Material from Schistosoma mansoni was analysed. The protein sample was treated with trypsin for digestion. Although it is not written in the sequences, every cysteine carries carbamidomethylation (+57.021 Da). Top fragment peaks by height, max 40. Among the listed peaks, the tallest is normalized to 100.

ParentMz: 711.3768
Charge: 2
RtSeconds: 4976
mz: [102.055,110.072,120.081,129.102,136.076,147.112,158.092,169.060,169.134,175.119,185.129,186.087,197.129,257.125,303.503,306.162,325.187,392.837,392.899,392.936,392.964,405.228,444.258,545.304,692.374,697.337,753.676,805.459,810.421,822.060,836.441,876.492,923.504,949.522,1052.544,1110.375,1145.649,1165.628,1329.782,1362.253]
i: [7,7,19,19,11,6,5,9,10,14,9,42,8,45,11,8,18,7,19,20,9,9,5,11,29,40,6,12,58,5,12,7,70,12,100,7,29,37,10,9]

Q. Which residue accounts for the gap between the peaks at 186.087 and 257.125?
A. gap=71.038; residue=alanine (A); residue mass=71.037

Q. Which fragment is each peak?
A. y1 +R (175.119), y2 +M (306.162), y3 +V (405.228), y5 +YE (697.337), y6 +L (810.421), y7 +I (923.504), y8 +E (1052.544), y9 +L (1165.628), b2 +AN (186.087), b3 +A (257.125), b2-NH3 (169.060), a2 (158.092), int(AL) (185.129), immonium E (102.055), immonium Y (136.076)

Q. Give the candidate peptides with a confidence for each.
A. ANALEILYEVMR
P(correct): 99%
Close rivals: n/a
Likely interfering peptide: IFNHPNILPVLAIFTATPR [z=3] - y4 (444.258), y5 (545.304), y6 (692.374), y7 (805.459), b7 (836.441), y8 (876.492), b8 (949.522), b10 (1145.649)